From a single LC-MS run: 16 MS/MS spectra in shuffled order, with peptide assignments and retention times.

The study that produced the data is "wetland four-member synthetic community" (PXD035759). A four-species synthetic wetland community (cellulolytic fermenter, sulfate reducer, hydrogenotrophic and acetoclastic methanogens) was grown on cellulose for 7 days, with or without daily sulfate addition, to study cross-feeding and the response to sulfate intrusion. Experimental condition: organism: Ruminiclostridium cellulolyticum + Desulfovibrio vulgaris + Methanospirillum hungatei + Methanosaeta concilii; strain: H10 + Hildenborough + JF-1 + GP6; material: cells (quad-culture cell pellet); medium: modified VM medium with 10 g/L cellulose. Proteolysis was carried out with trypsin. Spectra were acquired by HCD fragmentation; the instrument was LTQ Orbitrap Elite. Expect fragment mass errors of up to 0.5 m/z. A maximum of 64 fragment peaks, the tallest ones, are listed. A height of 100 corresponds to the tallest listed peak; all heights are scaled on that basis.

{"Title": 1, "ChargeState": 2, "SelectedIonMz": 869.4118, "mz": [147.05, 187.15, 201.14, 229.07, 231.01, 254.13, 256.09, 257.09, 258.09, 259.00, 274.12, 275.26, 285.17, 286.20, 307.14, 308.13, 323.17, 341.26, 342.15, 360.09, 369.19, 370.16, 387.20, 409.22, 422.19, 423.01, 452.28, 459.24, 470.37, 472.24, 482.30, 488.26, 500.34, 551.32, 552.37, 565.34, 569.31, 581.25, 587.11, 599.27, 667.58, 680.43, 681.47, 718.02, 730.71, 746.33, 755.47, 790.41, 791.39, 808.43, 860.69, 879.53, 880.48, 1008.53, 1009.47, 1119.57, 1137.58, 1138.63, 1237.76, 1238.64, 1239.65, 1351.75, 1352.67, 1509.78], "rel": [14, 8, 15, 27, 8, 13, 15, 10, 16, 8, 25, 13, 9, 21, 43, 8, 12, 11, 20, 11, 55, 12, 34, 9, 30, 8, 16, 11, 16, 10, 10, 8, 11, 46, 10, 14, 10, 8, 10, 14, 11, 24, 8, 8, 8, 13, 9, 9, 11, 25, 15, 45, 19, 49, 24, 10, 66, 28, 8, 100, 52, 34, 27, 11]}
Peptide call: IDGTLTEEAQEEFQK
Assignment confidence: high
Other possibilities: nothing close
What each peak is: y1 = 147.05; y2 = 275.26; y3 = 422.19; y4 = 551.32; y5 = 680.43; y6 = 808.43; y7 = 879.53; y8 = 1008.53; y9 = 1137.58; y9²⁺ = 569.31; y10 = 1238.64; y11 = 1351.75; y13 = 1509.78; y13²⁺ = 755.47; b2 = 229.07; b3 = 286.20; b4 = 387.20; b5 = 500.34; y6-H2O = 790.41; y6-NH3 = 791.39; y9-H2O = 1119.57; y12-H2O²⁺ = 718.02; b4-H2O = 369.19; b5-H2O = 482.30; a2 = 201.14; a5 = 472.24; a3 or y2-NH3 = 258.09; p-H2O²⁺ = 860.69; b4-H2O+i = 370.16; y3+i = 423.01; y4+i = 552.37; y5+i = 681.47; y7+i = 880.48; y8+i = 1009.47; y9+i = 1138.63; y10+i = 1239.65; y11+i = 1352.67
Elution time: 36.2 minutes

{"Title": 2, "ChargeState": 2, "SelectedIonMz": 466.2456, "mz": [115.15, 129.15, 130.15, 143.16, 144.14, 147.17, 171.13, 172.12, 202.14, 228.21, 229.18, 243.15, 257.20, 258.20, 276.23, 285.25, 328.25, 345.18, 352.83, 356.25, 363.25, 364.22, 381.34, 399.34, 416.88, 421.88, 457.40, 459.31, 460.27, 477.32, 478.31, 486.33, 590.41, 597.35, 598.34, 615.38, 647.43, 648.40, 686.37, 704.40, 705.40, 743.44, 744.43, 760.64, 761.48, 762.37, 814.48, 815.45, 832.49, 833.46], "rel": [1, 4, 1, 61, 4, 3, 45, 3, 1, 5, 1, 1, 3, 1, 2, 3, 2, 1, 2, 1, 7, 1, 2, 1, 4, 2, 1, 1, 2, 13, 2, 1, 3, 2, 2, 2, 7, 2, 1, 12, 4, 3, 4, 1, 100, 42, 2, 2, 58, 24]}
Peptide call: VAGGGINSEK
Assignment confidence: high
Other possibilities: nothing close
What each peak is: y1 = 147.17; y3 = 363.25; y4 = 477.32; y5 = 590.41; y6 = 647.43; y7 = 704.40; y7²⁺ = 352.83; y8 = 761.48; y8²⁺ = 381.34; y9 = 832.49; y9²⁺ = 416.88; b2 = 171.13; b3 = 228.21; b4 = 285.25; y1-H2O = 129.15; y4-NH3 = 460.27; y8-H2O = 743.44; y8-NH3 = 744.43; a2 = 143.16; a4 = 257.20; y3+i = 364.22; y4+i = 478.31; y6+i = 648.40; y7+i = 705.40; y8+i = 762.37; y9+i = 833.46
Elution time: 9.1 minutes

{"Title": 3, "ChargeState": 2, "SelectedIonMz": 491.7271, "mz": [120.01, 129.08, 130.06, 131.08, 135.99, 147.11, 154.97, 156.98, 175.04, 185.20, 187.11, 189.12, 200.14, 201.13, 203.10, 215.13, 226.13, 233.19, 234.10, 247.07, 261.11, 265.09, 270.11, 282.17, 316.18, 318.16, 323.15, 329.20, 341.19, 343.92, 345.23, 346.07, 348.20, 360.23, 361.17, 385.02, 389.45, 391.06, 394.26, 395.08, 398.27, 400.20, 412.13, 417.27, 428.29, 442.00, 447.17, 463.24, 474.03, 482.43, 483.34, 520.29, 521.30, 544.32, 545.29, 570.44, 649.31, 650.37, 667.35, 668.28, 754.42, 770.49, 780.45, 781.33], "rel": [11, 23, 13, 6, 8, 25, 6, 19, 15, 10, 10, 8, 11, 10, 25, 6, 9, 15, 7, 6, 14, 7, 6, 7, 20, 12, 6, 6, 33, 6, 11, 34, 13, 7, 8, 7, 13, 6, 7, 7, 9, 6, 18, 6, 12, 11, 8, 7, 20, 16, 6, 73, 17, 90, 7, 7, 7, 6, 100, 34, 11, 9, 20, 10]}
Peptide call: SDIFGDNSK
Assignment confidence: high
Other possibilities: nothing close
What each peak is: y1 = 147.11; y3 = 348.20; y5 = 520.29; y6 = 667.35; y7 = 780.45; b2 = 203.10; b3 = 316.18; y1-H2O = 129.08; y6-H2O = 649.31; a2 = 175.04; imm. F = 120.01; y5+i = 521.30; y6+i = 668.28; y7+i = 781.33
Elution time: 17.0 minutes

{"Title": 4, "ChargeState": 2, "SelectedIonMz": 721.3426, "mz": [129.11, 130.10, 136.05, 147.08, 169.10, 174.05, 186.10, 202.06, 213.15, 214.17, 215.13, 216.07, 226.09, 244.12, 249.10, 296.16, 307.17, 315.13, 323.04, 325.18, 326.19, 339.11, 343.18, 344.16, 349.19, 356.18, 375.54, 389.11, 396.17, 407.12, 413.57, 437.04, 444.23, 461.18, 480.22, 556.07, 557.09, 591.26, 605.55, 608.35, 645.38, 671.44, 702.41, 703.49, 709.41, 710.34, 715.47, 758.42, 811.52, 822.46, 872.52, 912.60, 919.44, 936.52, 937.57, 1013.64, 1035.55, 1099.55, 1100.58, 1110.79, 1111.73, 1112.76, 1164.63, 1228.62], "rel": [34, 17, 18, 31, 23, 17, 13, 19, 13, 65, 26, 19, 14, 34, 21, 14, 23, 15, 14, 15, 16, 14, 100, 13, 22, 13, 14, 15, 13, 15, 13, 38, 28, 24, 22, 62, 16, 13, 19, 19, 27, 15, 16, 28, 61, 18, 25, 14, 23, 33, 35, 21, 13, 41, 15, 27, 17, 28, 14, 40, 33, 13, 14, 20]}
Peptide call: VNEYNLTQM[Oxidation]WK
Assignment confidence: fairly high
Other possibilities: nothing close
What each peak is: y1 = 147.08; y3 = 480.22; y4 = 608.35; y5 = 709.41; y6 = 822.46; y7 = 936.52; y8 = 1099.55; y9 = 1228.62; b2 = 214.17; b3 = 343.18; y1-H2O = 129.11; y4-NH3 = 591.26; y7-NH3 = 919.44; b3-H2O = 325.18; b3-NH3 = 326.19; b6-H2O = 715.47; a2 = 186.10; a3 or y2-H2O = 315.13; imm. Y = 136.05; y5+i = 710.34; y7+i = 937.57; y8+i = 1100.58
Elution time: 32.2 minutes

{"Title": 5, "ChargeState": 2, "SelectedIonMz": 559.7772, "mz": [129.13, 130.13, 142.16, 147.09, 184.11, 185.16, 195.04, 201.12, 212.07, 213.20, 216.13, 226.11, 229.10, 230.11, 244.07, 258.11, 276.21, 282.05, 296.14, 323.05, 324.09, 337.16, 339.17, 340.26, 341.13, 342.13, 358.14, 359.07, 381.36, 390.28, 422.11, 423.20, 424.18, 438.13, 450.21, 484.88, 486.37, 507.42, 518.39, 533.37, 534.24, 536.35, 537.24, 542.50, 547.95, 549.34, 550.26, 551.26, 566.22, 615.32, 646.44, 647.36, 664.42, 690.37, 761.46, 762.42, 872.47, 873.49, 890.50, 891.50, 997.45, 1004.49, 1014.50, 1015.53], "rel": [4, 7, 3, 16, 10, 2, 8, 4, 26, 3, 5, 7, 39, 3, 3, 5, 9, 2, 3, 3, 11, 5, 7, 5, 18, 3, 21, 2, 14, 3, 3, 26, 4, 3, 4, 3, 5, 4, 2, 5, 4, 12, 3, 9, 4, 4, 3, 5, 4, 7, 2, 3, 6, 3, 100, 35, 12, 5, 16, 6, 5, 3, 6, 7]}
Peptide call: NNEPQIFEK
Assignment confidence: high
Other possibilities: nothing close
What each peak is: y1 = 147.09; y2 = 276.21; y3 = 423.20; y4 = 536.35; y5 = 664.42; y6 = 761.46; y6²⁺ = 381.36; y7 = 890.50; y8 = 1004.49; b2 = 229.10; b3 = 358.14; y1-H2O = 129.13; y1-NH3 = 130.13; y2-H2O = 258.11; y4-H2O = 518.39; y5-H2O = 646.44; y5-NH3 = 647.36; y7-H2O = 872.47; b2-NH3 = 212.07; b3-NH3 = 341.13; b4-NH3 = 438.13; b5-NH3 = 566.22; a2 = 201.12; b3+i = 359.07; y3+i = 424.18; y4+i = 537.24; y6+i = 762.42; y7+i = 891.50
Elution time: 20.1 minutes

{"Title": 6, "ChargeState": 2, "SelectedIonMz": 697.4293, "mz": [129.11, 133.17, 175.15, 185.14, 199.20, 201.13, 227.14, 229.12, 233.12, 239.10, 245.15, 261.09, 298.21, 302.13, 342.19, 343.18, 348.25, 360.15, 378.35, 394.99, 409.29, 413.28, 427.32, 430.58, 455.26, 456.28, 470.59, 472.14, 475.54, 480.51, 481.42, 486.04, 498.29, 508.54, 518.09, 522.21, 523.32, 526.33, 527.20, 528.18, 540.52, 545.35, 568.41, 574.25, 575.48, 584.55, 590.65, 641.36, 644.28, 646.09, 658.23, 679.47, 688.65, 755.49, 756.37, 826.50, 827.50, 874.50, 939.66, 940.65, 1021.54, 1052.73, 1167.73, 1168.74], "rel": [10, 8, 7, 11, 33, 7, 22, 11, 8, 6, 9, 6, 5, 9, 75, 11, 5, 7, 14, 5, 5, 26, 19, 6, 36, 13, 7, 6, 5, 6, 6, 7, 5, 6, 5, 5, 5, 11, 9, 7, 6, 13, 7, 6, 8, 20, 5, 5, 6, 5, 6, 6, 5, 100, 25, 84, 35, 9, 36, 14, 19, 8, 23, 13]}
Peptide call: LIDLIAPIGKGQR
Assignment confidence: high
Other possibilities: nothing close
What each peak is: y1 = 175.15; y3 = 360.15; y5 = 545.35; y7 = 755.49; y7²⁺ = 378.35; y8 = 826.50; y9 = 939.66; y10 = 1052.73; y11 = 1167.73; y11²⁺ = 584.55; b2 = 227.14; b3 = 342.19; b4 = 455.26; b5 = 568.41; y6-NH3 = 641.36; a2 = 199.20; a4 = 427.32; a5 = 540.52; b4+i = 456.28; y7+i = 756.37; y8+i = 827.50; y9+i = 940.65; y11+i = 1168.74
Elution time: 37.2 minutes

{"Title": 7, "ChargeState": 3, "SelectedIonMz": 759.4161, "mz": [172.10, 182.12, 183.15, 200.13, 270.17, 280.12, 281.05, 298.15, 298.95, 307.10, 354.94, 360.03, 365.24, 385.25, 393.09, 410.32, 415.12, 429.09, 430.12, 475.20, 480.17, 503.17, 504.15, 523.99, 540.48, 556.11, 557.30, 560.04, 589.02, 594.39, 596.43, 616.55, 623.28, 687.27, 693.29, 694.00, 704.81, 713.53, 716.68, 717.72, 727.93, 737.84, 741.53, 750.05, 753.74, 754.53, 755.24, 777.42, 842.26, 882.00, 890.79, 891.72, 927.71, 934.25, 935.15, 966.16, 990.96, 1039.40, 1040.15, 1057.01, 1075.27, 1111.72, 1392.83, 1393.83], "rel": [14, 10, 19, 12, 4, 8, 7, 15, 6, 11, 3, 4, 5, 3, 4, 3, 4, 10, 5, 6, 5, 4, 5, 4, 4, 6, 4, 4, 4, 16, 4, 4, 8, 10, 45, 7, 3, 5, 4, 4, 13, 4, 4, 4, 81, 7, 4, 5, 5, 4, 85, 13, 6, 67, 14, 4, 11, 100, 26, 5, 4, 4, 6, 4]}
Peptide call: QAPISPEVASRVNPQLNSQLK
Assignment confidence: high
Other possibilities: nothing close
What each peak is: y4 = 475.20; y8 = 927.71; y13²⁺ = 727.93; y14²⁺ = 777.42; y15²⁺ = 842.26; y16²⁺ = 890.79; y17²⁺ = 934.25; y18²⁺ = 990.96; y19²⁺ = 1039.40; y19³⁺ = 693.29; b2 = 200.13; b4 = 410.32; b6 = 594.39; b6²⁺ = 298.15; y19-H2O³⁺ = 687.27; b2-H2O = 182.12; b2-NH3 = 183.15; b3-NH3 = 280.12; a2 = 172.10; p-H2O³⁺ = 753.74
Elution time: 32.2 minutes

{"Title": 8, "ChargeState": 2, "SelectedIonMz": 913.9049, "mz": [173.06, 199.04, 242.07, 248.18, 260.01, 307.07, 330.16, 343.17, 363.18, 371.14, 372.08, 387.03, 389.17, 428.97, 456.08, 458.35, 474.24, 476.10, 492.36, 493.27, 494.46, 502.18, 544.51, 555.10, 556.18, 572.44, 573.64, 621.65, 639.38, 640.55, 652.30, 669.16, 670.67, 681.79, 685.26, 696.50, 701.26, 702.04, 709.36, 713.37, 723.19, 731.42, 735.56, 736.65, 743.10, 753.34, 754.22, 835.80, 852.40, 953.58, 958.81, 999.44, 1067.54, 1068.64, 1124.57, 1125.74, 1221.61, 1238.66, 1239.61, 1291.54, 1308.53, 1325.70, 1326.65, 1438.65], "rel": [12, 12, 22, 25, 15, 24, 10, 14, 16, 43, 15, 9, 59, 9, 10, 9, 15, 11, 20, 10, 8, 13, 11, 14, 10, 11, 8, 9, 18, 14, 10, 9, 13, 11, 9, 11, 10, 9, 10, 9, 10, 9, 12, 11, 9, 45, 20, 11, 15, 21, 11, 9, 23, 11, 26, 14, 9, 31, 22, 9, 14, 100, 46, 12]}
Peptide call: DGSEISNGNTVNFEDTK
Assignment confidence: high
Other possibilities: nothing close
What each peak is: y2 = 248.18; y3 = 363.18; y4 = 492.36; y5 = 639.38; y6 = 753.34; y7 = 852.40; y8 = 953.58; y9 = 1067.54; y10 = 1124.57; y11 = 1238.66; y12 = 1325.70; y13 = 1438.65; b2 = 173.06; b3 = 260.01; b4 = 389.17; b5 = 502.18; y11-NH3 = 1221.61; b3-H2O = 242.07; b4-H2O = 371.14; b7-H2O = 685.26; a5 or y4-H2O = 474.24; b4-H2O+i = 372.08; y6+i = 754.22; y9+i = 1068.64; y10+i = 1125.74; y11+i = 1239.61; y12+i = 1326.65
Elution time: 26.5 minutes

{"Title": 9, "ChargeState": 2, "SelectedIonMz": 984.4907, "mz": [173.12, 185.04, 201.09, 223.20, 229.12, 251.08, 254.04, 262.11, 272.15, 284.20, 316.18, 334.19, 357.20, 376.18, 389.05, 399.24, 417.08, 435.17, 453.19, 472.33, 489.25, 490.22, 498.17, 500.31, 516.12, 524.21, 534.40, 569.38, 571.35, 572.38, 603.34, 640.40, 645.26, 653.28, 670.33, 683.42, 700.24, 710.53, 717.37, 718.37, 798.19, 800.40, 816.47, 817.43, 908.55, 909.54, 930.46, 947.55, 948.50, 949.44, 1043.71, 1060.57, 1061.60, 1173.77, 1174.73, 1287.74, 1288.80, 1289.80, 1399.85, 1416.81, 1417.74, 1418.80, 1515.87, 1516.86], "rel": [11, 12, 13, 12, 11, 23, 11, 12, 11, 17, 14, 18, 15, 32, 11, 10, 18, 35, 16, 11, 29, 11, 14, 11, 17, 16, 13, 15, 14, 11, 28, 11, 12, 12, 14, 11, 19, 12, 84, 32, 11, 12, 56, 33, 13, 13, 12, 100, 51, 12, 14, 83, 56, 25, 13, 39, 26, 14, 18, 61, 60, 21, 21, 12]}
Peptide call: YSTTVENLLMVNNLNDK
Assignment confidence: high
Other possibilities: nothing close
What each peak is: y2 = 262.11; y3 = 376.18; y4 = 489.25; y5 = 603.34; y6 = 717.37; y7 = 816.47; y8 = 947.55; y9 = 1060.57; y10 = 1173.77; y11 = 1287.74; y12 = 1416.81; y13 = 1515.87; b2 = 251.08; b4 = 453.19; b8 = 908.55; y4-NH3 = 472.33; y8-NH3 = 930.46; b3-H2O = 334.19; b4-H2O = 435.17; b5-H2O = 534.40; a2 = 223.20; a5 = 524.21; a6 = 653.28; y4+i = 490.22; y6+i = 718.37; y7+i = 817.43; y8+i = 948.50; y9+i = 1061.60; y10+i = 1174.73; y11+i = 1288.80; y12+i = 1417.74; y13+i = 1516.86
Elution time: 48.6 minutes

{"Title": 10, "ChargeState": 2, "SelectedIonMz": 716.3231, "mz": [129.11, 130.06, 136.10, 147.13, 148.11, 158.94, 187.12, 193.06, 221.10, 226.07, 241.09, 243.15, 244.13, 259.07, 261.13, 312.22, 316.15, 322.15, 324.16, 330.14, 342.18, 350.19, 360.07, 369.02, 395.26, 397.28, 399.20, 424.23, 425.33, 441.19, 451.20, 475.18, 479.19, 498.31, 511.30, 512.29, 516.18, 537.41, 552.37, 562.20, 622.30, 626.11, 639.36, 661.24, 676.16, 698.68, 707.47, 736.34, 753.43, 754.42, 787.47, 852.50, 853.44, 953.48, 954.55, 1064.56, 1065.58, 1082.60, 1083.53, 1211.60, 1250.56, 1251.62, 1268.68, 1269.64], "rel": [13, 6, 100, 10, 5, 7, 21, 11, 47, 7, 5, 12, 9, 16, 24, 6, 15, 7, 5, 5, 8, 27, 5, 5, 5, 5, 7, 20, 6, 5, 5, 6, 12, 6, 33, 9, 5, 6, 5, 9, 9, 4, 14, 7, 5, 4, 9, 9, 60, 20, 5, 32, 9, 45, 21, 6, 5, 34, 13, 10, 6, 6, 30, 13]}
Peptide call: YGEETVNQSYNK
Assignment confidence: high
Other possibilities: nothing close
What each peak is: y1 = 147.13; y2 = 261.13; y3 = 424.23; y4 = 511.30; y5 = 639.36; y6 = 753.43; y7 = 852.50; y8 = 953.48; y9 = 1082.60; y10 = 1211.60; y11 = 1268.68; b2 = 221.10; b3 = 350.19; b4 = 479.19; y1-H2O = 129.11; y2-H2O = 243.15; y5-NH3 = 622.30; y6-NH3 = 736.34; y9-H2O = 1064.56; y11-H2O = 1250.56; b5-H2O = 562.20; b6-H2O = 661.24; a2 = 193.06; a3 = 322.15; a4 = 451.20; a5 = 552.37; p-H2O²⁺ = 707.47; y3+i = 425.33; y4+i = 512.29; y6+i = 754.42; y7+i = 853.44; y8+i = 954.55; y9+i = 1083.53; y11+i = 1269.64
Elution time: 14.8 minutes

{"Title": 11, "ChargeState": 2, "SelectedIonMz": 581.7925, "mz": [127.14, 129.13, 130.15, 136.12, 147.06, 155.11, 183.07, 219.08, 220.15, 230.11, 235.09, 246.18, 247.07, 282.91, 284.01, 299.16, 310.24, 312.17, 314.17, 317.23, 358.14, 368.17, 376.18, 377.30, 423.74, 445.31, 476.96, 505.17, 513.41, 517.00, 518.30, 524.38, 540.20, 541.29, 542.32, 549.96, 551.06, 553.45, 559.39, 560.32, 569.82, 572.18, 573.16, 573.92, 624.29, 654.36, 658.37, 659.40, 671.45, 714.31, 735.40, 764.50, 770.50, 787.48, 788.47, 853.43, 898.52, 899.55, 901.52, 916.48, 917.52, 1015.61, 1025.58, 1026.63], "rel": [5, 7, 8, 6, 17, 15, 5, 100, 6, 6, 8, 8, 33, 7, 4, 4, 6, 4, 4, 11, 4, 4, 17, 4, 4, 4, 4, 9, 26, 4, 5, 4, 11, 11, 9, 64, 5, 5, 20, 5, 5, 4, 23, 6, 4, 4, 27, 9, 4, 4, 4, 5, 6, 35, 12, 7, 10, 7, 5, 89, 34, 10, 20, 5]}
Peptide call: M[Oxidation]VEEVNQAVK
Assignment confidence: high
Other possibilities: nothing close
What each peak is: y1 = 147.06; y2 = 246.18; y3 = 317.23; y4 = 445.31; y5 = 559.39; y6 = 658.37; y7 = 787.48; y8 = 916.48; y9 = 1015.61; b2 = 247.07; b3 = 376.18; b4 = 505.17; y1-H2O = 129.13; y1-NH3 = 130.15; y3-H2O = 299.16; y7-NH3 = 770.50; y8-H2O = 898.52; b3-H2O = 358.14; a2 = 219.08; b3+i = 377.30; y5+i = 560.32; y6+i = 659.40; y7+i = 788.47; y8+i = 917.52
Elution time: 12.5 minutes

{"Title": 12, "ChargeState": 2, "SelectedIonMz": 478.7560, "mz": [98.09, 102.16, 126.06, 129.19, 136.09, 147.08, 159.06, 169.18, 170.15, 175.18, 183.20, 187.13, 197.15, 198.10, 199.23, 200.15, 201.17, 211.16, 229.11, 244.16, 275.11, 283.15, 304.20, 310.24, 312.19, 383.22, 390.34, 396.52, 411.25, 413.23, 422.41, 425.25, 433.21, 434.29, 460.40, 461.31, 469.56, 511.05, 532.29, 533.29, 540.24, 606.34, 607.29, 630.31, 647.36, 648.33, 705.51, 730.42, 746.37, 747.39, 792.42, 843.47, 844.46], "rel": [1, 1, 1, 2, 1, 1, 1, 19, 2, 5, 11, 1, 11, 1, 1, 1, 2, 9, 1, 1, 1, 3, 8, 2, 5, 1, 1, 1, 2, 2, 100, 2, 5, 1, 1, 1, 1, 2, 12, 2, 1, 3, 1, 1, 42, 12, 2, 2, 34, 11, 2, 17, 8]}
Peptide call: LPVDVEER
Assignment confidence: high
Other possibilities: nothing close
What each peak is: y1 = 175.18; y2 = 304.20; y3 = 433.21; y4 = 532.29; y5 = 647.36; y6 = 746.37; y7 = 843.47; y7²⁺ = 422.41; b2 = 211.16; b4 = 425.25; a2 = 183.20; y3+i = 434.29; y4+i = 533.29; y5+i = 648.33; y6+i = 747.39; y7+i = 844.46
Elution time: 19.5 minutes

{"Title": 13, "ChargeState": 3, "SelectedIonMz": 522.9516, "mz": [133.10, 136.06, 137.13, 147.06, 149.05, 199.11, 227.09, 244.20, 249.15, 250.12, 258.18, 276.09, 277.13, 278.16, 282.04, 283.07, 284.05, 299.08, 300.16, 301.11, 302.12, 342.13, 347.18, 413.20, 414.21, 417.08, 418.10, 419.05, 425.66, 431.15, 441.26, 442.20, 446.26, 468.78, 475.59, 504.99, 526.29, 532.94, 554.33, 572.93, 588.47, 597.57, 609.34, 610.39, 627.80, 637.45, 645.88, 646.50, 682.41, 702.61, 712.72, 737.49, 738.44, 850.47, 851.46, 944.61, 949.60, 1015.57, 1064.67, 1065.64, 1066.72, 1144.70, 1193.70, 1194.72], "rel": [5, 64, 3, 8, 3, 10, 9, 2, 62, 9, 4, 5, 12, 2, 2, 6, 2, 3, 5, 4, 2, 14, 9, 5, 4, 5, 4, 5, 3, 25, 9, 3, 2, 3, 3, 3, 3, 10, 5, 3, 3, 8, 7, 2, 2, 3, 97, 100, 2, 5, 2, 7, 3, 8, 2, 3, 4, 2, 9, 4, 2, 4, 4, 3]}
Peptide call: YLPEDVLKYVAEK
Assignment confidence: high
Other possibilities: nothing close
What each peak is: y1 = 147.06; y2 = 276.09; y3 = 347.18; y4 = 446.26; y5 = 609.34; y6 = 737.49; y7 = 850.47; y8 = 949.60; y9 = 1064.67; y9²⁺ = 532.94; y10 = 1193.70; y11²⁺ = 645.88; y11³⁺ = 431.15; b2 = 277.13; b11²⁺ = 646.50; y2-H2O = 258.18; a2 = 249.15; imm. Y = 136.06; y5+i = 610.39; y6+i = 738.44; y7+i = 851.46; y9+i = 1065.64; y10+i = 1194.72
Elution time: 50.0 minutes

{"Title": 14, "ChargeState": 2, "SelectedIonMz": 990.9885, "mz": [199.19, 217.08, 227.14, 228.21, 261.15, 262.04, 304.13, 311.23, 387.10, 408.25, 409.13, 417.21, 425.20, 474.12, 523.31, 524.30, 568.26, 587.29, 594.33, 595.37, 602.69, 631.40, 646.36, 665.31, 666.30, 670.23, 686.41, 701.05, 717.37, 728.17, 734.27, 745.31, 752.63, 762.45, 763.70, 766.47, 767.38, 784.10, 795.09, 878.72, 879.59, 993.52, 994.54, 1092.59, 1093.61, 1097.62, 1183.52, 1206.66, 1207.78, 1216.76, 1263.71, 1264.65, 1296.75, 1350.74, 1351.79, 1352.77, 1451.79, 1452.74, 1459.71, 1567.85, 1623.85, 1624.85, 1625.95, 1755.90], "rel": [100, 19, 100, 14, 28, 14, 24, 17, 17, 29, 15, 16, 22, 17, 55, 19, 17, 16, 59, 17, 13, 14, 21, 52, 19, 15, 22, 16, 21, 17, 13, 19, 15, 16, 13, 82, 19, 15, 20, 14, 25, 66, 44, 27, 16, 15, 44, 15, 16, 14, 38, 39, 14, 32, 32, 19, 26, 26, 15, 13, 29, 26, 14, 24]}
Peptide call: ILMGDTSGNVNLTAADFNK
Assignment confidence: high
Other possibilities: nothing close
What each peak is: y2 = 261.15; y3 = 408.25; y4 = 523.31; y5 = 594.33; y6 = 665.31; y7 = 766.47; y8 = 879.59; y9 = 993.52; y10 = 1092.59; y11 = 1206.66; y12 = 1263.71; y13 = 1350.74; y14 = 1451.79; y15²⁺ = 784.10; y16 = 1623.85; b2 = 227.14; b6 = 631.40; y14-H2O²⁺ = 717.37; a2 = 199.19; y4+i = 524.30; y5+i = 595.37; y6+i = 666.30; y7+i = 767.38; y9+i = 994.54; y10+i = 1093.61; y13+i = 1351.79; y14+i = 1452.74; y16+i = 1624.85
Elution time: 41.2 minutes

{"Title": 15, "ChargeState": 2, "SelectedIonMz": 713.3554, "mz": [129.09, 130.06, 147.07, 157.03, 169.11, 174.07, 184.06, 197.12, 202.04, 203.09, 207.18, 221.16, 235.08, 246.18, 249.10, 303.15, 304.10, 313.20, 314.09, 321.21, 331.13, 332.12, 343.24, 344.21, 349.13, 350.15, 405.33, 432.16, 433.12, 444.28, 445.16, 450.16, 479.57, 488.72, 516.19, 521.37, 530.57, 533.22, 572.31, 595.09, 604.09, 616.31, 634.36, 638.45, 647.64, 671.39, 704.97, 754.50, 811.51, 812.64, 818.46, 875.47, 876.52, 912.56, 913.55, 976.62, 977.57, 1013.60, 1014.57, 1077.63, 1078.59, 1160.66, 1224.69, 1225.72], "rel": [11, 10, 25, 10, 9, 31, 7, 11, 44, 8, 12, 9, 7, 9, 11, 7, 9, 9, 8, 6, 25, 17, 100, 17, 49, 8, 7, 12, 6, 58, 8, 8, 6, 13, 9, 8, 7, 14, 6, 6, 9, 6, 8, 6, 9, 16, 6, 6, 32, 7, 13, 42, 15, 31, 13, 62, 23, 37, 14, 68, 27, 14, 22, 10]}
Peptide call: NSFTTGM[Oxidation]NITPVK
Assignment confidence: high
Other possibilities: nothing close
What each peak is: y1 = 147.07; y2 = 246.18; y3 = 343.24; y4 = 444.28; y6 = 671.39; y7 = 818.46; y8 = 875.47; y9 = 976.62; y9²⁺ = 488.72; y10 = 1077.63; y11 = 1224.69; b2 = 202.04; b3 = 349.13; b4 = 450.16; y1-H2O = 129.09; b2-H2O = 184.06; b3-H2O = 331.13; b4-H2O = 432.16; b5-H2O = 533.22; a2 = 174.07; a3 = 321.21; b3+i = 350.15; y4+i = 445.16; y8+i = 876.52; y9+i = 977.57; y10+i = 1078.59; y11+i = 1225.72
Elution time: 30.0 minutes

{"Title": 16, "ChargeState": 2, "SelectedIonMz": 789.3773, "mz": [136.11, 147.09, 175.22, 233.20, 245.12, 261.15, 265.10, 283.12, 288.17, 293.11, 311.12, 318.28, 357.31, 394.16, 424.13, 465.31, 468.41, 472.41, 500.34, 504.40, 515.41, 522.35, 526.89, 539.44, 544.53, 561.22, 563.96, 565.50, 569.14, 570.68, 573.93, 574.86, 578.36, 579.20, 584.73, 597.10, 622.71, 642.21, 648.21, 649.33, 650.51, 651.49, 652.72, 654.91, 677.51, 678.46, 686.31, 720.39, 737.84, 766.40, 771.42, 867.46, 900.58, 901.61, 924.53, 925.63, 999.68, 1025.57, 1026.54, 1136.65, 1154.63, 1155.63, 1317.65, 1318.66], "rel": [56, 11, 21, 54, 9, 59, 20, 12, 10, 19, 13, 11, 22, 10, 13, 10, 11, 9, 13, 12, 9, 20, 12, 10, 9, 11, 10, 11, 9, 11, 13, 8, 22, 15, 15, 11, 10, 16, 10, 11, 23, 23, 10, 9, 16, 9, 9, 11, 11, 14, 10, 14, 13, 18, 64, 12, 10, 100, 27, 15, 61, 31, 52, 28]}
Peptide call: LFYETGTDEAYIR
Assignment confidence: high
Other possibilities: nothing close
What each peak is: y1 = 175.22; y2 = 288.17; y4 = 522.35; y5 = 651.49; y6 = 766.40; y7 = 867.46; y8 = 924.53; y9 = 1025.57; y10 = 1154.63; y11 = 1317.65; b2 = 261.15; y4-H2O = 504.40; a2 = 233.20; imm. Y = 136.11; y8+i = 925.63; y9+i = 1026.54; y10+i = 1155.63; y11+i = 1318.66
Elution time: 37.4 minutes